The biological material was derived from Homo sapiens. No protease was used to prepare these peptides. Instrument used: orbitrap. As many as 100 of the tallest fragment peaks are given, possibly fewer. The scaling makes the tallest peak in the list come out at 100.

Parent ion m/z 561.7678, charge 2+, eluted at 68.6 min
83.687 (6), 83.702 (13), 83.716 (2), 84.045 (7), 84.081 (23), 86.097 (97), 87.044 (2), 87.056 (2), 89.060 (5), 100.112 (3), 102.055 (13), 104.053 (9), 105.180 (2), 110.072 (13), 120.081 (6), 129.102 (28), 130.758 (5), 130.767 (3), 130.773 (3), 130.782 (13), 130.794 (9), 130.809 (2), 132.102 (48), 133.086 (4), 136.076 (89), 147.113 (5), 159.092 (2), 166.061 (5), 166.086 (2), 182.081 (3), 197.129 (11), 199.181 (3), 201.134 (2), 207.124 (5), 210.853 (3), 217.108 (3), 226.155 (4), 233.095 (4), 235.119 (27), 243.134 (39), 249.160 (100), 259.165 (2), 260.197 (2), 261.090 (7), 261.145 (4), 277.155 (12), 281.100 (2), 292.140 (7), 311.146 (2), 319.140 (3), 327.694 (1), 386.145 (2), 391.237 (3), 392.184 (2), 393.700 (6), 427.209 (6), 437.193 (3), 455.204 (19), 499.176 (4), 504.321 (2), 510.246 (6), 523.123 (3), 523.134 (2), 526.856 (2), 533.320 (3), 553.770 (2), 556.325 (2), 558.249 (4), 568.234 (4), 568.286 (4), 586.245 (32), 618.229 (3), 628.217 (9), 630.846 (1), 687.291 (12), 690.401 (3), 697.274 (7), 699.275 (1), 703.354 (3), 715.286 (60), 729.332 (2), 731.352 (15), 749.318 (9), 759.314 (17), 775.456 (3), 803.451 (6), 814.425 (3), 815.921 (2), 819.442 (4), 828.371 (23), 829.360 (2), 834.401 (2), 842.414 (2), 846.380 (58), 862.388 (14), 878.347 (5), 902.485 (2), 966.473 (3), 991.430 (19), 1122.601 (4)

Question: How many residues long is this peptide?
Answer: A total of 9 residues.

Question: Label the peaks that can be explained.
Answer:
- 84.045: immonium E-H2O
- 86.097: immonium L/I
- 102.055: immonium E
- 104.053: immonium M
- 110.072: immonium H
- 132.102: y1
- 136.076: immonium Y
- 207.124: PH-CO internal
- 233.095: ME-CO internal
- 235.119: PH internal
- 243.134: y2-H2O
- 249.160: a2
- 261.090: ME internal
- 261.145: y2
- 277.155: b2
- 292.140: PHG internal
- 392.184: y3
- 455.204: PHGY internal
- 568.286: b5
- 586.245: PHGYM internal
- 703.354: a6
- 715.286: PHGYME internal
- 731.352: b6
- 749.318: y6
- 828.371: y7-H2O
- 834.401: a7
- 846.380: y7
- 862.388: b7
- 991.430: b8

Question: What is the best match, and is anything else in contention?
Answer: YIPHGYMEL (prob. 99%)

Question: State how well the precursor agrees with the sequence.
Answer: Against the calculated m/z of 561.7681, the error is -0.5 ppm.

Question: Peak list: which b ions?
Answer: b2, b5, b6, b7 and b8.

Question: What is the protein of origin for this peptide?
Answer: Kynurenine 3-monooxygenase (KMO, O15229), residues 189 to 197.

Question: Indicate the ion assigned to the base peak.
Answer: The ion at m/z 249.160 is a2, corresponding to the first 2 residues (YI), charge 1+, minus CO.